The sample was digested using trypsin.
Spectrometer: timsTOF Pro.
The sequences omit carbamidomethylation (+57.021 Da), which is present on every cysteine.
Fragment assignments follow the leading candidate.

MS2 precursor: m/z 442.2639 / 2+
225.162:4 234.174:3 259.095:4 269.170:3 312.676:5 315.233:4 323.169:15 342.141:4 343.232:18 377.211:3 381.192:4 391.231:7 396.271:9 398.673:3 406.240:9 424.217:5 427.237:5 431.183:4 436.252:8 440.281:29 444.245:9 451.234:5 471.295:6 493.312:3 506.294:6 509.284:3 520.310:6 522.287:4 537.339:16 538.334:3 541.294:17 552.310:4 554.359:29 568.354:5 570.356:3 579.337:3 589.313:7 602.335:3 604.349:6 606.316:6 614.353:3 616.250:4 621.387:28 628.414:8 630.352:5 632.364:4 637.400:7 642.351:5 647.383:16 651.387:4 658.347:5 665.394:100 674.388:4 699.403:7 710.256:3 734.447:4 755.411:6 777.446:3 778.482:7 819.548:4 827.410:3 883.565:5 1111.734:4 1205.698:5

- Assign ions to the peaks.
  - y4, 444.245
- y5, 541.294
- y6, 642.351
- y7, 755.411
- b3, 343.232
- b4, 440.281
- b5, 537.339
- b5++, 269.170
- b6, 665.394
- b7, 778.482
- b2-NH3, 225.162
- b5-NH3, 520.310
- b6-H2O, 647.383
- a3, 315.233
- a6, 637.400
- int PPQ, 323.169
- int TPPQ, 424.217
- int PPQI, 436.252

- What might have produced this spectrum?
  KLTPPQIS
Probability correct: 0.99
Other contenders: none found

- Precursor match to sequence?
  The m/z should be 442.2660 in theory, so the error is -4.8 ppm.

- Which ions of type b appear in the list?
  b3, b4, b5, b6 and b7.